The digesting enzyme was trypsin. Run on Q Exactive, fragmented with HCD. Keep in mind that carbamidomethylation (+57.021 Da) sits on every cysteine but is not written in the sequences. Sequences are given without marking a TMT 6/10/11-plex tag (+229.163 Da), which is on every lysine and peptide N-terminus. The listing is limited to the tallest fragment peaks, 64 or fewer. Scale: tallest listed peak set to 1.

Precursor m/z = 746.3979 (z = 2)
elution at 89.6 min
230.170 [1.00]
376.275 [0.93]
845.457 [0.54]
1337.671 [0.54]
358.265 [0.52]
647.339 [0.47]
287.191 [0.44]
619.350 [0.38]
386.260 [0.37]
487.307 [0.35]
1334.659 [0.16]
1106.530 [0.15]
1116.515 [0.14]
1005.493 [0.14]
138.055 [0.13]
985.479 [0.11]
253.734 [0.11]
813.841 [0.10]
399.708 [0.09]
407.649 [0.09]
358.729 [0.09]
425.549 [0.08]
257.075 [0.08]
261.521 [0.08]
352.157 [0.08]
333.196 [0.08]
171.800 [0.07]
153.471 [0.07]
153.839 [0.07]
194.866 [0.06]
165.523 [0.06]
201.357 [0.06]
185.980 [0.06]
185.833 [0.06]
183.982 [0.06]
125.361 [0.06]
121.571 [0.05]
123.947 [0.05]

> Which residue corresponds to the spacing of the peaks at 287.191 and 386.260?
The gap equals 99.069 and corresponds to valine (V), which has a residue mass of 99.068.

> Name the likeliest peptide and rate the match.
{"GVTCPEQDK": "99%"}

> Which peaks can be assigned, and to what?
cleaved tag at 230.17, y1 at 376.28, y5 at 845.46, a2 at 358.27, b4 at 647.34, b1 at 287.19, b2 at 386.26, b3 at 487.31, y7 at 1106.53, b8 at 1116.52, y6 at 1005.49

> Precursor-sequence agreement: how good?
By calculation the m/z is 746.3975, which means an error of +0.5 ppm.

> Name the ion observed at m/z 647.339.
The identity of the m/z 647.339 peak is b4: the first 4 residues (GVTC), charge 1+.

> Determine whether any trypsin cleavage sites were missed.
No site was missed.

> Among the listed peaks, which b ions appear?
b1, b2, b3, b4 and b8.